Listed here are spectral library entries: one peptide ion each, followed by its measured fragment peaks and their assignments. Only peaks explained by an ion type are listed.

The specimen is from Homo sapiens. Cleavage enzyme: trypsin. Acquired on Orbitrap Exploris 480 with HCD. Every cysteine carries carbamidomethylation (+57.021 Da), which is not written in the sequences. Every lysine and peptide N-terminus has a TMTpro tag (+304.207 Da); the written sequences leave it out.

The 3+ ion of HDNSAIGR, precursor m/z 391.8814
110.071 26 immonium H
112.087 4 immonium R-NH3
158.092 8 y1-NH3
175.119 17 y1
215.114 6 y2-NH3
221.640 23 b1 2+
232.140 8 y2
273.119 1 internal-NSA
279.154 10 b2 2+
305.214 100 cleaved tag
328.198 3 y3-NH3
336.175 4 b3 2+
345.224 10 y3
370.686 4 b4-H2O 2+
379.691 2 b4 2+
414.278 4 a1
416.261 7 y4
442.273 6 b1
503.294 9 y5
557.300 3 b2
600.308 3 y6-NH3
617.337 6 y6
715.337 3 y7-NH3
732.363 5 y7
P(correct): 0.99

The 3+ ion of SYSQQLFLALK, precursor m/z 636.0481
120.081 75 immonium F
136.076 19 immonium Y
157.133 7 internal-LA-CO
185.128 5 internal-LA
198.087 13 internal-SQ-H2O
214.155 4 internal-QL-CO
216.098 16 internal-SQ
233.165 19 internal-LF-CO
242.150 4 internal-QL
257.124 9 internal-QQ
261.160 12 internal-LF
305.214 20 cleaved tag
332.197 5 internal-FLA
392.246 23 b1
451.320 100 y1
527.314 6 a2
537.299 7 b2-H2O
555.310 77 b2
564.404 64 y2
624.331 30 b3-H2O
642.341 52 b3
742.405 9 a4
748.525 22 y4
752.389 9 b4-H2O
770.400 61 b4
870.464 11 a5
895.593 10 y5
898.459 82 b5
1011.543 22 b6
1158.610 5 b7
P(correct): 0.99

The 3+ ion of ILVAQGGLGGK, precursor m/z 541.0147
115.050 3 internal-GG
143.118 14 internal-VA-CO
158.092 5 internal-QG-CO
171.113 7 internal-VA
186.087 12 internal-QG
200.103 16 internal-AQ
228.134 3 internal-GGL
243.109 6 internal-QGG
257.124 6 internal-AQG
305.215 16 cleaved tag
390.304 11 a1
418.298 54 b1
451.320 20 y1
503.387 4 a2
508.341 34 y2
531.382 98 b2
565.363 96 y3
602.456 7 a3
630.451 100 b3
678.448 8 y4
701.488 43 b4
735.468 6 y5
792.490 9 y6
829.545 7 b5
886.569 7 b6
943.589 15 b7
P(correct): 0.99

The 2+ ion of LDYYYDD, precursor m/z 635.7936
136.076 69 immonium Y
249.071 5 y2
305.214 52 cleaved tag
390.304 6 a1
418.298 9 b1
505.330 100 a2
533.326 29 b2
668.392 7 a3
696.388 12 b3
859.449 5 b4
P(correct): 0.90

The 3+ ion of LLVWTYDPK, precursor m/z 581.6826
136.076 62 immonium Y
159.092 75 immonium W
237.123 17 internal-TY-CO
251.103 2 internal-YD-CO
260.140 2 internal-WT-CO
265.118 5 internal-TY
274.690 42 y2 2+
279.098 4 internal-YD
288.134 3 internal-WT
305.214 22 cleaved tag
380.145 4 internal-TYD
390.304 13 a1
418.298 58 b1
451.320 59 y1
503.388 7 a2
531.383 91 b2
548.373 100 y2
602.456 9 a3
630.451 78 b3
663.400 8 y3
816.530 9 b4
826.463 4 y4
899.567 11 b5-H2O
917.579 4 b5
P(correct): 0.99